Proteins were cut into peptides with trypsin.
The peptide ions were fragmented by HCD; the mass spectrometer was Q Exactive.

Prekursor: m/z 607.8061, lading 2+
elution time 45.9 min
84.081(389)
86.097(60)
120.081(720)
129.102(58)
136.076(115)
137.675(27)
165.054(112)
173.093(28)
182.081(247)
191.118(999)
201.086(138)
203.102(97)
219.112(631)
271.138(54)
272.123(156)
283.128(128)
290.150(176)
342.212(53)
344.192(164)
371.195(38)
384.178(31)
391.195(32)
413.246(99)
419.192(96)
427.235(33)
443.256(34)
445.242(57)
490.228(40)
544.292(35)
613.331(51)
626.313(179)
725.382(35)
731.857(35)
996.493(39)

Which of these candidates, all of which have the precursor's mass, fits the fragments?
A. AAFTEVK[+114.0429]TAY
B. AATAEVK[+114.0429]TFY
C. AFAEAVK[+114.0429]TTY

Final answer: C, AFAEAVK[+114.0429]TTY. The matched b and y ions number 3 for A, 1 for B and 10 for C.

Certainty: very high
Ions assigned: [(120.08, "immonium F"), (136.08, "immonium Y"), (173.09, "int. AE-28"), (182.08, "y1"), (191.12, "a2"), (201.09, "int. AE"), (203.10, "int. TT"), (219.11, "b2"), (272.12, "int. AEA"), (283.13, "y2"), (290.15, "b3"), (342.21, "int. VK[+114.0429]"), (344.19, "int. K[+114.0429]T"), (384.18, "y3"), (391.20, "a4"), (419.19, "b4"), (445.24, "int. K[+114.0429]TT"), (490.23, "b5"), (626.31, "y4"), (725.38, "y5"), (996.49, "y8")]